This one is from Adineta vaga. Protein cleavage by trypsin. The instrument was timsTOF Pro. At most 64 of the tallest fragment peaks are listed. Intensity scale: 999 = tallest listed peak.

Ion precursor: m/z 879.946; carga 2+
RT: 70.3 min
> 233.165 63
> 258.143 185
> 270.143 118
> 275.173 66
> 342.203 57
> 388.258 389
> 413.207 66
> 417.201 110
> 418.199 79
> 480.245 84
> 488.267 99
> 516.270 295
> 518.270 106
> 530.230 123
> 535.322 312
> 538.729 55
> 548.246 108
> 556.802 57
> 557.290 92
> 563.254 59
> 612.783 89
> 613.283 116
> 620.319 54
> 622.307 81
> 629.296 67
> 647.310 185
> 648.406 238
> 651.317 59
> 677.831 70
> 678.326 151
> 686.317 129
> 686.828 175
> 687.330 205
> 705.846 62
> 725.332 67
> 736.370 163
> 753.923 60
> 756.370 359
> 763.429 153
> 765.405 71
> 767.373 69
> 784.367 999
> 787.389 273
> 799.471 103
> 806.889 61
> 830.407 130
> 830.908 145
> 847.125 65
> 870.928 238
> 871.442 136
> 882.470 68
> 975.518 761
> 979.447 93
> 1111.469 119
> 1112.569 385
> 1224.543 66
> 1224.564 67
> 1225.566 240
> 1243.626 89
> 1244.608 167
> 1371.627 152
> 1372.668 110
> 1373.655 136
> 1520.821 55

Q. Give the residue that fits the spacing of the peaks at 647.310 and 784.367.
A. The spacing of 137.057 matches histidine (H), whose residue mass is 137.059.

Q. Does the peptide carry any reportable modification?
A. No, nothing to report.

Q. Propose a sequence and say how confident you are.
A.
1) VSTVEMHPDDIFIQK, secure, 99%

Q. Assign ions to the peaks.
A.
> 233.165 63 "n/a"
> 258.143 185 "y2-NH3"
> 270.143 118 "b3-H2O"
> 275.173 66 "y2"
> 342.203 57 "n/a"
> 388.258 389 "y3"
> 413.207 66 "n/a"
> 417.201 110 "internal-STVE"
> 418.199 79 "n/a"
> 480.245 84 "n/a"
> 488.267 99 "y8++"
> 516.270 295 "b5"
> 518.270 106 "n/a"
> 530.230 123 "n/a"
> 535.322 312 "y4"
> 538.729 55 "n/a"
> 548.246 108 "n/a"
> 556.802 57 "y9++"
> 557.290 92 "n/a"
> 563.254 59 "n/a"
> 612.783 89 "b11++"
> 613.283 116 "b11++ isotope"
> 620.319 54 "n/a"
> 622.307 81 "y10++"
> 629.296 67 "b6-H2O"
> 647.310 185 "b6"
> 648.406 238 "y5"
> 651.317 59 "n/a"
> 677.831 70 "y11-H2O++"
> 678.326 151 "y11-NH3++"
> 686.317 129 "b12++"
> 686.828 175 "y11++"
> 687.330 205 "y11++ isotope"
> 705.846 62 "n/a"
> 725.332 67 "n/a"
> 736.370 163 "y12++"
> 753.923 60 "n/a"
> 756.370 359 "a7"
> 763.429 153 "y6"
> 765.405 71 "n/a"
> 767.373 69 "n/a"
> 784.367 999 "b7"
> 787.389 273 "n/a"
> 799.471 103 "n/a"
> 806.889 61 "b14++"
> 830.407 130 "y14++"
> 830.908 145 "y14++ isotope"
> 847.125 65 "n/a"
> 870.928 238 "precursor-H2O++"
> 871.442 136 "precursor-NH3++"
> 882.470 68 "n/a"
> 975.518 761 "y8"
> 979.447 93 "n/a"
> 1111.469 119 "b10"
> 1112.569 385 "y9"
> 1224.543 66 "n/a"
> 1224.564 67 "b11"
> 1225.566 240 "n/a"
> 1243.626 89 "y10"
> 1244.608 167 "n/a"
> 1371.627 152 "b12"
> 1372.668 110 "y11"
> 1373.655 136 "n/a"
> 1520.821 55 "n/a"

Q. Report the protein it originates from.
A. Uncharacterized protein (XAT740_LOCUS7069, A0A813YCS7, Adineta ricciae), residues 119 to 133; the same sequence is also encoded elsewhere (other genes: 4).

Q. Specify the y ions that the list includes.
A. y2, y3, y4, y5, y6, y8, y9, y10, y11, y12 and y14.

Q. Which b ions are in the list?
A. b5, b6, b7, b10, b11, b12 and b14.